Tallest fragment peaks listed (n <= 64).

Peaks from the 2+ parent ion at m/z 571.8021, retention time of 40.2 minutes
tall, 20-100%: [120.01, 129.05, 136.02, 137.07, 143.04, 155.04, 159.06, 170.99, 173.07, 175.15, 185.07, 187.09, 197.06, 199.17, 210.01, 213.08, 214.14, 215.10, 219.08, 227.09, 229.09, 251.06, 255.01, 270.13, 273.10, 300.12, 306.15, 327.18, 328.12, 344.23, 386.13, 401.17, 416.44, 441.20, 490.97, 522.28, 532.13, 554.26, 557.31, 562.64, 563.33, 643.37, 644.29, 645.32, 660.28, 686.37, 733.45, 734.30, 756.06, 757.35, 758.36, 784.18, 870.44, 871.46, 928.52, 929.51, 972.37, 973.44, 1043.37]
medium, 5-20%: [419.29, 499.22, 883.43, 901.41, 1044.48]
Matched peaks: y6 (644.29); y7 (757.35); y8 (870.44); b3 (273.10); y1 (155.04); y7 iso1 (758.36); y5 (557.31); parent-18^2 (562.64); y2 (270.13); y3 (401.17); b4 (386.13); y6 iso1 (645.32); b3-18 (255.01); b7 (643.37); y8 iso1 (871.46); b5 (499.22)
Likeliest peptide: GSQILSGVMDK(+8)
Confidence in the match: 0.99
Elemental formula: C41[13C]6H83N11[15N]2O17S; Matched intensity: 28%; Precursor neutral mass: 1141.590 Da

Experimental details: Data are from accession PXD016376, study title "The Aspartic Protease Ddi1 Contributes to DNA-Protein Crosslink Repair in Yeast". Sampled organism(s): Saccharomyces cerevisiae. The study asks whether the conserved aspartic protease Ddi1 helps repair DNA-protein crosslinks in budding yeast. Chromatin from yeast lacking WSS1 and DDI1, complemented with either wild-type DDI1 or the protease-dead ddi1-D220A and treated with hydroxyurea, was compared by SILAC proteomics. Recorded for this sample: material: chromatin fraction. Peptides were generated by digestion with trypsin. Spectra were recorded on Orbitrap Fusion using HCD fragmentation. Fragment tolerance: 0.5 m/z.